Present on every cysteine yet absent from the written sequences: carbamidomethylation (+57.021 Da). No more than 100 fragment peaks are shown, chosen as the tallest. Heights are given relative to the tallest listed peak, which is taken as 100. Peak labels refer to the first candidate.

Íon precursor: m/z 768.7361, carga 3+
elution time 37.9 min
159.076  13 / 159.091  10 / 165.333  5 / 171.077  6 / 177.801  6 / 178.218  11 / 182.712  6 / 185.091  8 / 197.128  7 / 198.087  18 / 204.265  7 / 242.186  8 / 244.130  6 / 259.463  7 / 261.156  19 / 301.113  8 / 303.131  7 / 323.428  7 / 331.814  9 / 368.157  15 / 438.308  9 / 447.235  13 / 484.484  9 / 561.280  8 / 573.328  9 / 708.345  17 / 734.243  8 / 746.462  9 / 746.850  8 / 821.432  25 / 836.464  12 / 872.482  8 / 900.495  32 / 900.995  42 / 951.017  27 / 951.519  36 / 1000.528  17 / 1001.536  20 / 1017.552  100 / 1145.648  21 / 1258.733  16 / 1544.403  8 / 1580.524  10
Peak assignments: b(2) 159.076, imm(W) 159.091, internal PV 197.128, b(3)-H2O 198.087, internal LK 242.186, y(2)-NH3 244.130, y(2) 261.156, internal NGE 301.113, b(4) 303.131, internal LKPV 438.308, y(3) 447.235, y(4) 561.280, y(9)++ 573.328, y(5) 708.345, y(6) 821.432, y(14)++ 836.464, y(16)++ 900.495, y(16)++ isotope 900.995, y(17)++ 951.017, y(17)++ isotope 951.519, y(8)-NH3 1000.528, y(18)++ 1001.536, y(8) 1017.552, y(9) 1145.648, y(10) 1258.733
Putative IDs: {"ASGSTTGANGEILKPVIFNWNK": 0.99}
Elemental formula: C103H162N28O32
Calculated mass: 2303.1910 Da
Matched intensity: 77%
Cleavages seen: 13 of 21
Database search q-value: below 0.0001
Protein's organism: Flavobacterium johnsoniae
Measured neutral mass: 2303.186 Da
Order not fixed by the main ion series: A1-S2, G3-S4, G7-A8, N9-I12, P15-V16, N21-K22

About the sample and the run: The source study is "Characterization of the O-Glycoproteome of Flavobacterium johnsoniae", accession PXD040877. The sample comes from Flavobacterium johnsoniae UW101. Sample conditions: strain: UW101; extract: SDS-PAGE gel bands, trypsin digest. Peptides were generated by digestion with trypsin. Acquisition instrument: Orbitrap Fusion Lumos.